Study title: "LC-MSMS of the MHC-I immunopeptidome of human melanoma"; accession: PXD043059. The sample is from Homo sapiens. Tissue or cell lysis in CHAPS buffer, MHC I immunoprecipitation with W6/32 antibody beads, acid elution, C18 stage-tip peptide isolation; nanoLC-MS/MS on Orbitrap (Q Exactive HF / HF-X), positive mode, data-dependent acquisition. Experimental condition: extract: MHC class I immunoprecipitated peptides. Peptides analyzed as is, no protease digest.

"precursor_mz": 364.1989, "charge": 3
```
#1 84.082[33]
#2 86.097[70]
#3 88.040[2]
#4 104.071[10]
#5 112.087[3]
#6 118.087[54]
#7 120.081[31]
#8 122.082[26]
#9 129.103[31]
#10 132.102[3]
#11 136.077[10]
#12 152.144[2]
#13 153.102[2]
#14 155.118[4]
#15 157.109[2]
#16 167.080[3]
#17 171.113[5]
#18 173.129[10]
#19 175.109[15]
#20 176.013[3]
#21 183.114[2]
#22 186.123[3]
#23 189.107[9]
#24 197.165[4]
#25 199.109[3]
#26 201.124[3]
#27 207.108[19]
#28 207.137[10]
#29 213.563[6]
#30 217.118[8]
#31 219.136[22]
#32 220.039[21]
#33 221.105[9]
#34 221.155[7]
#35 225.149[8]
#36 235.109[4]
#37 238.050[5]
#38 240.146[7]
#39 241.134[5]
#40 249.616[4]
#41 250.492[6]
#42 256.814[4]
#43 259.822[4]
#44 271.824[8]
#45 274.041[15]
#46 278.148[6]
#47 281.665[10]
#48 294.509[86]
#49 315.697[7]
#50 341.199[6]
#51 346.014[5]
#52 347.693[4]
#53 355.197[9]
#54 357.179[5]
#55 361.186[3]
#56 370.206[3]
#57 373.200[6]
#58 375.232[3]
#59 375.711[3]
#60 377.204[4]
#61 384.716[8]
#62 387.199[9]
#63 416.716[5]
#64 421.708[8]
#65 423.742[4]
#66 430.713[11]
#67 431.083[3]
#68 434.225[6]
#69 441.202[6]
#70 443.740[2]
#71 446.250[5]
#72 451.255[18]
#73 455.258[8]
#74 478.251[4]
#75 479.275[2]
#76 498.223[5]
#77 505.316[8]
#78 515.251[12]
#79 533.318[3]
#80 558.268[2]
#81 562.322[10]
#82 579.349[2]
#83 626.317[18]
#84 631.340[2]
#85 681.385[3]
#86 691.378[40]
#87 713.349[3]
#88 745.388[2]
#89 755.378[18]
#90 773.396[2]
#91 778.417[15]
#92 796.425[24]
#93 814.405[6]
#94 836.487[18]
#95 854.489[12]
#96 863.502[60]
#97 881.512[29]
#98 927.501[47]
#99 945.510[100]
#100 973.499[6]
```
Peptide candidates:
- RM(ox)HGKFSLV: 0.95
Modifications: oxidation on M2; Chemical formula: C48H79N15O12S; Intensity explained: 36%; Bond coverage: 6 of 8; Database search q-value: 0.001; From protein: Kinesin-like protein KIF2C (KIF2C, Q99661); Protein positions: 483-491; Organism: Homo sapiens; Order not fixed by the main ion series: R1-H3
What each peak is: y1 (118.087); b3 (441.202); b3(2+) (221.105); b4 (498.223); b4(2+) (249.616); b5 (626.317); b6 (773.396); b6(2+) (387.199); b7(2+) (430.713); b8 (973.499); b2-CH4SO (240.146); b3-CH4SO (377.204); b4-CH4SO (434.225); b5-CH4SO (562.322); b6-H2O (755.378); b7-CH4SO (796.425); b7-H2O(2+) (421.708); b8-H2O(2+) (478.251); a8 (945.510); Imm-K-NH3 (84.082); Imm-L/I (86.097); Imm-R-NH3 (112.087); Imm-F (120.081)